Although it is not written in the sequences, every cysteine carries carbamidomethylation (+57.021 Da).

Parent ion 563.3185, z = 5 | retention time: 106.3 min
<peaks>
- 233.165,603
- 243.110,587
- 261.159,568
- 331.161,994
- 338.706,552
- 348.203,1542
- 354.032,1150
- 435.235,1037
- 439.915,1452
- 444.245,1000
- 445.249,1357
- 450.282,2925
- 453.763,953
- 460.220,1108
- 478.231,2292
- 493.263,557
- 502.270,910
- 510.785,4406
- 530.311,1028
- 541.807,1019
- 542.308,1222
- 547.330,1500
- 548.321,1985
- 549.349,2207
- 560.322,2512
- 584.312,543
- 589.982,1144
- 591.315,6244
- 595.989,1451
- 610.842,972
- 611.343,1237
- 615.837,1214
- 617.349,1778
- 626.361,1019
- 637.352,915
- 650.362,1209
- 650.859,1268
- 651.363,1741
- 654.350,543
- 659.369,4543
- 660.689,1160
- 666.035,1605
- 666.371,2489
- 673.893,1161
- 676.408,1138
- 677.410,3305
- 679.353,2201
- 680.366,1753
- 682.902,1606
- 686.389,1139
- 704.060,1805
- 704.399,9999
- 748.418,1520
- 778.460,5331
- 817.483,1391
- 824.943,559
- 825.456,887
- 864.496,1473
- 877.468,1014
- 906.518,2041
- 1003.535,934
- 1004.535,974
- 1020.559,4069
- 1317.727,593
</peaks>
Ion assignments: 233.165 FL-28 internal, 243.110 NQ internal, 261.159 FL internal, 331.161 b3, 348.203 PLH internal, 435.235 PLHS internal, 439.915 y11(3+), 445.249 y7-17(2+), 450.282 y3, 453.763 y7(2+), 460.220 b4-18, 478.231 b4, 502.270 y8-17(2+), 510.785 y8(2+), 548.321 PLHSL internal, 549.349 y4, 560.322 y9(2+), 591.315 b5, 595.989 y15(3+), 610.842 y10(2+), 611.343 y10(2+)+i, 617.349 b11-18(2+), 626.361 b11(2+), 650.362 y11-18(2+), 650.859 y11-17(2+), 651.363 y11-17(2+)+i, 659.369 y11(2+), 666.035 y17(3+), 666.371 y17(3+)+i, 673.893 b12-18(2+), 676.408 a6, 677.410 y5, 682.902 b12(2+), 686.389 b6-18, 704.399 b6, 748.418 b13(2+), 778.460 y6, 817.483 b7, 824.943 y14(2+), 906.518 y7, 1003.535 y8-17, 1004.535 y8-17+i, 1020.559 y8, 1317.727 y11
Possible sequences: {"SDKFLIIPLHSLMPTVNQTQVFKR": "99%"}
PTMs: none
Elemental formula: C129H210N34O34S
Monoisotopic mass: 2811.5469 Da
Precursor error: +3.3 ppm
Matched intensity: 80%
Protein match: ATP-dependent DNA/RNA helicase DHX36 (DHX36, Q9H2U1)
Position in protein: 516-539
Residues whose order the peaks leave open: S1-K3, P8-L9, F22-R24

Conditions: The sample was sourced from Homo sapiens. Recorded for this sample: treatment: SP1 motif DNA; method: label-free; reduction/alkylation: DTT and iodoacetamide. Proteolysis was carried out with trypsin. Ion dissociation was performed by HCD.